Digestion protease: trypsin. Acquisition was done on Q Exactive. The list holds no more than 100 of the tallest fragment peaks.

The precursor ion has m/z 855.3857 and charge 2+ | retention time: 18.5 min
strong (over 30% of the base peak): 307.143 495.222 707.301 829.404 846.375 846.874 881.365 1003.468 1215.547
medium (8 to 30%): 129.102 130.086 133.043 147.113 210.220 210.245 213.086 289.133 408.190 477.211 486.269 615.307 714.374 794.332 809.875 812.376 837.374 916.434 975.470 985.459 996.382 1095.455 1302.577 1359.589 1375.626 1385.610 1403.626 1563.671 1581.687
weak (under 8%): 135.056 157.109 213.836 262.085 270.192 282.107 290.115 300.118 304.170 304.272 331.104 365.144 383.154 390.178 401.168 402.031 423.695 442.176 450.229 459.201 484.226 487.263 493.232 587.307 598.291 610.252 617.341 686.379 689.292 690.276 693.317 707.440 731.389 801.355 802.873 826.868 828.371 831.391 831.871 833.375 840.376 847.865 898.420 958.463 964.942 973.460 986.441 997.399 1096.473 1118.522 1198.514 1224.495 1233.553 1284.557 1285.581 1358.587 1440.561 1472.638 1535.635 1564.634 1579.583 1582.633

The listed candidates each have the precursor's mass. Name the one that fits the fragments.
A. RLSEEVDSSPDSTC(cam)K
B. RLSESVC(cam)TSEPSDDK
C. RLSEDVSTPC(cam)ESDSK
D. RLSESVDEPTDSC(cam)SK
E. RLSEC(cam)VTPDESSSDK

Best fit: A

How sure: secure
Interpreted peaks: y1 at 147.113, y2 at 307.143, y3 at 408.190, y4 at 495.222, y5 at 610.252, y6 at 707.301, y7 at 794.332, y8 at 881.365, y10 at 1095.455, y11 at 1224.495, b2 at 270.192, b4 at 486.269, b5 at 615.307, b6 at 714.374, b7 at 829.404, b8 at 916.434, b9 at 1003.468, b11 at 1215.547, b12 at 1302.577, b13 at 1403.626, y1-H2O at 129.102, y1-NH3 at 130.086, y2-H2O at 289.133, y2-NH3 at 290.115, y3-H2O at 390.178, y4-H2O at 477.211, y6-H2O at 689.292, y6-NH3 at 690.276, b7-NH3 at 812.376, b8-H2O at 898.420, b9-H2O at 985.459, b9-NH3 at 986.441, b9-H2O++ at 493.232, b11-NH3 at 1198.514, b12-H2O at 1284.557, b13-H2O at 1385.610, b13-H2O++ at 693.317, a6 at 686.379, a9 at 975.470, a13 at 1375.626, p-H2O++ at 846.375, p-NH3++ at 846.874, int PD at 213.086, int TC(cam) at 262.085, int SPD-H2O at 282.107, int SPD at 300.118, int PDST at 401.168, C(cam) immonium at 133.043